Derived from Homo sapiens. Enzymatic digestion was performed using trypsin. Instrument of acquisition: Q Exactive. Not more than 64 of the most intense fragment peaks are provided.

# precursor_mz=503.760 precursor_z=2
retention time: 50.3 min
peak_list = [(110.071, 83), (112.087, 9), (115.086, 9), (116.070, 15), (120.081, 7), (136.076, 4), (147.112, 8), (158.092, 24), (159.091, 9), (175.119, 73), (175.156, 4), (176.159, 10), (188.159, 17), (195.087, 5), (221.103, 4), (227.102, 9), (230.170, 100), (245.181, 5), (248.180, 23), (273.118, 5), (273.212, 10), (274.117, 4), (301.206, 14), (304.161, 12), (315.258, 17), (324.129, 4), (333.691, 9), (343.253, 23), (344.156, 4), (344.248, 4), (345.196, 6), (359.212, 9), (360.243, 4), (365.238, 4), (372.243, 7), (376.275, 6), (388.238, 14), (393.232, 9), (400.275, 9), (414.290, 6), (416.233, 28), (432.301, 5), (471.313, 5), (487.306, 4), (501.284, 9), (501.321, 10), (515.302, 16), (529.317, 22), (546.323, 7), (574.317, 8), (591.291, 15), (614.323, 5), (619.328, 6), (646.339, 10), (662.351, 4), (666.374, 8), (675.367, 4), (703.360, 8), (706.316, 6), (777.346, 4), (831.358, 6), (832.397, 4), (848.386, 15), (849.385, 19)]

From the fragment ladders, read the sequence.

The precursor's neutral mass is 1005.505 Da, given m/z 503.760 and charge 2+.

The y-ion series, read from the C-terminus, with a start of 19.018 (water plus a proton):
y1 175.119: +156.101 = R
y? 591.291: +416.172 = residues not identified by this step
y? 706.316: +115.025 = D
MH+ exceeds the last y ion by 300.20, corresponding to A with the terminal +229.16

Start at 1.007 (a proton) and follow the b series from the N-terminus:
b1 301.206: +300.199 = A with the terminal +229.16
b2 416.233: +115.027 = D
b3 515.302: +99.069 = V
b4 646.339: +131.037 = M
b6 832.397: +186.058 = a gap that may be A + D, or E + G (this step gives no order)
Between the last b ion and the whole peptide (MH+ - H2O): 156.11 = R

That gives (+229.16)-ADVM(186.058 Da)R; these steps do not settle the rest.

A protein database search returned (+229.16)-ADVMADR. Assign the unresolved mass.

186.058 = AD (calculated 186.064)
Calculated mass 1005.512 Da; observed 1005.505 Da.

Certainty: 90%
Peak labels: 112.087 [R-NH3 immonium]; 158.092 [y(1)-NH3]; 175.119 [y(1)]; 230.170 [whole tag]; 273.118 [y(2)-NH3]; 273.212 [a(1)]; 301.206 [b(1)]; 344.156 [y(3)-NH3]; 388.238 [a(2)]; 416.233 [b(2)]; 487.306 [a(3)]; 515.302 [b(3)]; 591.291 [y(5)]; 646.339 [b(4)]; 706.316 [y(6)]; 832.397 [b(6)]